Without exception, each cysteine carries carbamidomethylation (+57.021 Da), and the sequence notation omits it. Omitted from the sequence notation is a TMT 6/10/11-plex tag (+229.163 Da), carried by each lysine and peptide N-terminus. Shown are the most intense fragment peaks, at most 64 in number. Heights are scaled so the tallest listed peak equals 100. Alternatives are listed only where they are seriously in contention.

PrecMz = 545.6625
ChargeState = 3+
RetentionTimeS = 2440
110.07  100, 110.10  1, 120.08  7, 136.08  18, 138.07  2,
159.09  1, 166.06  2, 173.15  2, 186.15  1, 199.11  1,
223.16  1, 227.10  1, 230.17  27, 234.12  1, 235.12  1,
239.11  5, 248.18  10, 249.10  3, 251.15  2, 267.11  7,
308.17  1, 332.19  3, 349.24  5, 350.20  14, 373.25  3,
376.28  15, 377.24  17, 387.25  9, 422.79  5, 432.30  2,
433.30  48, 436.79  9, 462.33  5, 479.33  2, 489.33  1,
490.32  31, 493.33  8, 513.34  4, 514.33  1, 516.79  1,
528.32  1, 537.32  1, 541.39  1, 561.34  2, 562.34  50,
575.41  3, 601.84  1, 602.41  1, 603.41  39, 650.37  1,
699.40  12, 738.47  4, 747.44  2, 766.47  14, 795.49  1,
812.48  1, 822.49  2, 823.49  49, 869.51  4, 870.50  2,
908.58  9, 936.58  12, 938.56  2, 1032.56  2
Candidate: FLLYGLHEGK
Posterior probability: 99%
Mods: only the fixed ones | Molecular formula: C73[13C]8H125N15[15N]2O18 | Cleavages seen: 9 of 9 | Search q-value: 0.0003 | Precursor neutral mass: 1633.966 Da | Order taken from the database: none
Peak labels: 110.07 is imm H, 562.34 is y3, 823.49 is b5, 433.30 is y2, 603.41 is b3, 490.32 is b2, 230.17 is whole tag, 136.08 is imm Y, 377.24 is b1, 376.28 is y1, 766.47 is b4, 350.20 is y4 2+, 699.40 is y4, 936.58 is b6, 908.58 is a6, 267.11 is internal HE, 120.08 is imm F, 349.24 is a1, 239.11 is internal HE-CO, 462.33 is a2, 738.47 is a4, 869.51 is y6, 575.41 is a3, 249.10 is internal HE-H2O, 251.15 is internal LH, 1032.56 is y7, 308.17 is internal GLH, 601.84 is b8 2+, 528.32 is b7-H2O 2+, 223.16 is internal LH-CO, 537.32 is b7 2+, 516.79 is y7 2+, 812.48 is y5

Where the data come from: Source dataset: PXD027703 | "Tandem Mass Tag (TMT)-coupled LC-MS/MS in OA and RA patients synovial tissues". This sample is of Homo sapiens origin. The sample: run type: fraction series; material: synovial tissue; mixed groups: rheumatoid arthritis pools and osteoarthritis pools; extract: high pH reversed-phase peptide fraction. Digest: trypsin. The instrument in this experiment was Q Exactive; ions were fragmented by HCD.